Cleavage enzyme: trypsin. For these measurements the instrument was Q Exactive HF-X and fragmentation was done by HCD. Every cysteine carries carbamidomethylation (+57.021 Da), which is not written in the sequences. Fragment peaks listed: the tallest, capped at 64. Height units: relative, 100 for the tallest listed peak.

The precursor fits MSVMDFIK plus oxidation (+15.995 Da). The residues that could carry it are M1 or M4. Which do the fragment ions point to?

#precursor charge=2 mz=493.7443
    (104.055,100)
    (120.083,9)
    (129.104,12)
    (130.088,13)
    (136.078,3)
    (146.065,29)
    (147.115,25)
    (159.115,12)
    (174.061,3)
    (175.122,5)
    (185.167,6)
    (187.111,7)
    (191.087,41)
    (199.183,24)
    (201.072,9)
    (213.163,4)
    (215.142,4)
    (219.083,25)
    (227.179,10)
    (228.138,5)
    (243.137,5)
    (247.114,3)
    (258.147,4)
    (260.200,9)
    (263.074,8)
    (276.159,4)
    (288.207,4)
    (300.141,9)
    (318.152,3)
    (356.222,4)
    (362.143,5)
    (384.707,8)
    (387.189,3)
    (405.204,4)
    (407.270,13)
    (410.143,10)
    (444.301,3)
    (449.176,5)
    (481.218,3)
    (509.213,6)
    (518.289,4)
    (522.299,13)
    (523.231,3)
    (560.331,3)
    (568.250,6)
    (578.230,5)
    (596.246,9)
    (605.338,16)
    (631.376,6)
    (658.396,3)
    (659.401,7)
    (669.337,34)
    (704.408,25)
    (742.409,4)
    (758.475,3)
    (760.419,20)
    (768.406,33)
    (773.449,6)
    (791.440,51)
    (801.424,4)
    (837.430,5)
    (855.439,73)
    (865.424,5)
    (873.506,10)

Looking at y5 at 669.337, y6 at 768.406 and y7 at 855.439, the match is with M4, not with M1. M4 is the site: MSVM[Oxidation]DFIK.

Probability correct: 0.99
Peak labels:
  104.055 immonium M
  120.083 immonium F
  129.104 y1-18
  130.088 y1-17
  147.115 y1
  159.115 internal SV-28
  187.111 internal SV
  191.087 a2
  201.072 b2-18
  219.083 b2
  247.114 internal VM[Oxidation]
  260.200 y2
  263.074 internal M[Oxidation]D
  300.141 b3-18
  318.152 b3
  362.143 internal VM[Oxidation]D
  384.707 y6^2
  407.270 y3
  410.143 internal M[Oxidation]DF
  449.176 internal SVM[Oxidation]D
  509.213 internal VM[Oxidation]DF
  522.299 y4
  523.231 internal M[Oxidation]DFI
  605.338 y5-64
  669.337 y5
  704.408 y6-64
  768.406 y6
  791.440 y7-64
  837.430 y7-18
  855.439 y7
Probable co-eluting peptide: ILELLEEK, 2+, precursor 493.80. Ions: b2 227.179, y2 276.159, b3 356.222, y3 405.204, y4 518.289, y5 631.376, y6 760.419, y7 873.506